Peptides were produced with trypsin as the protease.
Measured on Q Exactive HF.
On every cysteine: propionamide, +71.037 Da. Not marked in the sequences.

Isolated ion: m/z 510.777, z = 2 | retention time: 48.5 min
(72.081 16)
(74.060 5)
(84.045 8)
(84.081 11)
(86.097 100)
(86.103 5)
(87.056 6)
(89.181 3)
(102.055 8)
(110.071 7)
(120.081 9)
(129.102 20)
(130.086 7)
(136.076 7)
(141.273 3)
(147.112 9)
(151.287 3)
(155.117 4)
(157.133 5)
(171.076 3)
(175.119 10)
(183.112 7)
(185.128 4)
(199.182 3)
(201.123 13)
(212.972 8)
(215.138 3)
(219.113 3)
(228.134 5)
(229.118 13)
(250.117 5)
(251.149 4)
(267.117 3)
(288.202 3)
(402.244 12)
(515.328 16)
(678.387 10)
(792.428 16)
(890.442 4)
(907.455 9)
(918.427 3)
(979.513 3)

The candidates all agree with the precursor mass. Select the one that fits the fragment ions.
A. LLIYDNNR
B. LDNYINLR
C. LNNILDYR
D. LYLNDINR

Option B.

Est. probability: 0.99
Matched peaks: {"86.097": "imm L/I", "87.056": "imm N", "136.076": "imm Y", "175.119": "y1", "201.123": "a2", "228.134": "IN internal", "229.118": "b2", "288.202": "y2", "402.244": "y3", "515.328": "y4", "678.387": "y5", "792.428": "y6", "890.442": "y7-NH3", "907.455": "y7"}